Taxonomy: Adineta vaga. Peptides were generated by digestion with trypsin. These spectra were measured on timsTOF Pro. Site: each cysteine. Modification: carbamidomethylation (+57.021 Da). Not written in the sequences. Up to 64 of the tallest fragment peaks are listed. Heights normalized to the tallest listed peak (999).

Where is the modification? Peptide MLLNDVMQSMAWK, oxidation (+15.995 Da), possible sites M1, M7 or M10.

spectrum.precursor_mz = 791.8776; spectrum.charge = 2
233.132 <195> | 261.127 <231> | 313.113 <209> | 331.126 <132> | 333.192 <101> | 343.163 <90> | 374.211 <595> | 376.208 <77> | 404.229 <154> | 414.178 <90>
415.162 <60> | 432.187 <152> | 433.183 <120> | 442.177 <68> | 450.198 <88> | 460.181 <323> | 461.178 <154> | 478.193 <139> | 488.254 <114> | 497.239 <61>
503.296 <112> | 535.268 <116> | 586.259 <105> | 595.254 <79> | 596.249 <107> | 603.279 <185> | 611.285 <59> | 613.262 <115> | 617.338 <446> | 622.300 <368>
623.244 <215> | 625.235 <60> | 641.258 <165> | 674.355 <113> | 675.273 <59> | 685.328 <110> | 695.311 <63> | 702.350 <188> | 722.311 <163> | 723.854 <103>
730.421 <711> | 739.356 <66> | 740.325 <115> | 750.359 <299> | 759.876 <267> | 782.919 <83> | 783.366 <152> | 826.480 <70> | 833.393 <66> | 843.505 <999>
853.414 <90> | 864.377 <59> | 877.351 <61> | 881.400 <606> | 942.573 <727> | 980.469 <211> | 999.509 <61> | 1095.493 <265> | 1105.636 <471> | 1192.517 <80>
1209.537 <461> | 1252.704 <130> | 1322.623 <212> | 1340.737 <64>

The site is M1: M[Oxidation]LLNDVMQSMAWK. Putting the modification on M1 matches b3 at 374.211, y7 at 881.400 and y10 at 1209.537; putting it on M7 does not. Checked against b3 at 374.211, y7 at 881.400 and y10 at 1209.537: M1 fits, no fit for M10.

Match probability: 99%
Peak annotations: {"333.192": "y2 +WK", "404.229": "y3 +A", "535.268": "y4 +M", "622.300": "y5 +S", "750.359": "y6 +Q", "881.400": "y7 +M", "980.469": "y8 +V", "1095.493": "y9 +D", "1209.537": "y10 +N", "1322.623": "y11 +L", "261.127": "b2 +M[Oxidation]L", "374.211": "b3 +L", "488.254": "b4 +N", "603.279": "b5 +D", "702.350": "b6 +V", "833.393": "b7 +M", "864.377": "y7-NH3", "1192.517": "y10-NH3", "586.259": "b5-NH3", "685.328": "b6-NH3", "233.132": "a2", "674.355": "a6", "759.876": "precursor-CH4SO++", "783.366": "precursor-NH3++", "343.163": "internal LND"}